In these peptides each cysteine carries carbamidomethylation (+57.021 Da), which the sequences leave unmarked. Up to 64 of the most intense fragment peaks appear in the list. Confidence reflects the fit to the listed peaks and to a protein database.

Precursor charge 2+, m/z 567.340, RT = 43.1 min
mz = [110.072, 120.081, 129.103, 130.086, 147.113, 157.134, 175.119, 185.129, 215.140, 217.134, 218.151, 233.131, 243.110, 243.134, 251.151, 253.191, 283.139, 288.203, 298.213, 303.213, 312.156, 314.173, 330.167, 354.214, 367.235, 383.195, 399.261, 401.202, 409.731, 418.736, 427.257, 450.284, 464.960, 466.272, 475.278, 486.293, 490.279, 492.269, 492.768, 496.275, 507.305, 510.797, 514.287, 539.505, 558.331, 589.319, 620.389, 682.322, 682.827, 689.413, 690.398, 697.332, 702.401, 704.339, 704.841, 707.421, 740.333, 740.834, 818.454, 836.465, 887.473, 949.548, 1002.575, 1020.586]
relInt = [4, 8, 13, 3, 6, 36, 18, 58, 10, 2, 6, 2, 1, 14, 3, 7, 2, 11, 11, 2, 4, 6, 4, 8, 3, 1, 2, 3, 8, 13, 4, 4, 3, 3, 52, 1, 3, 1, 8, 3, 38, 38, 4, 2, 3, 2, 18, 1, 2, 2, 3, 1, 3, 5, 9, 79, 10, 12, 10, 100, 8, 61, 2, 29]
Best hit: IAIESLGFKR
Probability correct: 99%
Modified residues: none | Matched intensity: 83% | Precursor neutral mass: 1132.665 Da
Peaks accounted for:
175.12 y1
303.21 y2
450.28 y3
507.31 y4
620.39 y5
707.42 y6
354.21 y6++
836.47 y7
418.74 y7++
949.55 y8
475.28 y8++
1020.59 y9
510.80 y9++
185.13 b2
298.21 b3
427.26 b4
514.29 b5
490.28 y4-NH3
689.41 y6-H2O
690.40 y6-NH3
818.45 y7-H2O
409.73 y7-H2O++
466.27 y8-H2O++
1002.58 y9-H2O
496.28 b5-H2O
157.13 a2
399.26 a4
486.29 a5
558.33 precursor-H2O++
215.14 internal IE-CO
243.13 internal IE
312.16 internal IES-H2O
314.17 internal AIE
330.17 internal IES
401.20 internal AIES
120.08 imm F

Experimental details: Species: Homo sapiens. Protein cleavage by trypsin. Fragmentation | HCD.